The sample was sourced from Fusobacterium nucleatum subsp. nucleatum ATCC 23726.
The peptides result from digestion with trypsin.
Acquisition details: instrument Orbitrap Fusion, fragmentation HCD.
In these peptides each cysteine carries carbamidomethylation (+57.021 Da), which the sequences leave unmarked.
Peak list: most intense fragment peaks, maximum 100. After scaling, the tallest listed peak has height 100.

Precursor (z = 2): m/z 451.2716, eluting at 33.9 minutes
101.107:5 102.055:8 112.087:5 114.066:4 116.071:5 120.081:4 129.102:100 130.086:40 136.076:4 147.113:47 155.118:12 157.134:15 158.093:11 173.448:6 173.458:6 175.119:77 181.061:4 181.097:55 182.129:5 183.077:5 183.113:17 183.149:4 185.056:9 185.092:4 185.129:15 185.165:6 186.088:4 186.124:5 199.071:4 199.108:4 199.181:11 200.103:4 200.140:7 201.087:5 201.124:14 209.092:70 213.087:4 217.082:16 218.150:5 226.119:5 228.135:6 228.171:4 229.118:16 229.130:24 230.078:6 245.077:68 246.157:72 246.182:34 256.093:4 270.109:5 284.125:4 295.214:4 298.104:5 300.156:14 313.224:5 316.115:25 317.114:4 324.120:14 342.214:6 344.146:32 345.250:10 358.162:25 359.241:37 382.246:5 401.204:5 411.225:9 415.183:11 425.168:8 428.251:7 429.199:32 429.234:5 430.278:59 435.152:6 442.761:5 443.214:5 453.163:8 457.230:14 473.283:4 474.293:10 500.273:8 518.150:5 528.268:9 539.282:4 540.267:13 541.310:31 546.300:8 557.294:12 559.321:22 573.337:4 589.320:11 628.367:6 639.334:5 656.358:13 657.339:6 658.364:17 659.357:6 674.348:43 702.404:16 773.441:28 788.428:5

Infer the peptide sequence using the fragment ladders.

The precursor has m/z 451.2716 and charge 2+, which gives a neutral mass of 900.529 Da.

y ladder as read from the C-terminus, with water plus a proton (19.018) as the base:
y1 147.113: +128.095 = K
y2 246.182: +99.069 = V
y3 345.250: +99.068 = V
y4 474.293: +129.043 = E
y5 589.320: +115.027 = D
y6 702.404: +113.084 = L/I
y7 773.441: +71.037 = A
MH+ - last y ion: 128.09 = K

b series, reading in from the N-terminus, initial value a proton (1.007):
b2 200.140: +199.133 = a gap that may be A + K (this step gives no order)
b3 313.224: +113.084 = L/I
b4 428.251: +115.027 = D
b5 557.294: +129.043 = E
b6 656.358: +99.064 = V
MH+ - H2O - last b ion: 227.17 = a gap that may be K + V (this step gives no order)

For the matched peptide, KAIDEVVK, the calculated mass is 900.528 Da. These steps cannot tell L from I.

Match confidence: high
Assignments:
101.107: a1
102.055: immonium E
129.102: y1-H2O
130.086: y1-NH3
147.113: y1
182.129: b2-H2O
183.113: b2-NH3
200.140: b2
228.171: y2-H2O
246.182: y2
295.214: b3-H2O
300.156: AID internal
313.224: b3
344.146: DEV internal
345.250: y3
358.162: IDE internal
411.225: b4-NH3
428.251: b4
429.199: AIDE internal
442.761: parent-NH3^2+
443.214: DEVV internal
457.230: IDEV internal
474.293: y4
539.282: b5-H2O
540.267: b5-NH3
557.294: b5
589.320: y5
628.367: a6
639.334: b6-NH3
656.358: b6
702.404: y6
773.441: y7
Probable co-eluting peptide: EPDEAIAR [z=2] - y1 175.119, y2 246.157, y3 359.241, y4 430.278, y5 559.321, y6 674.348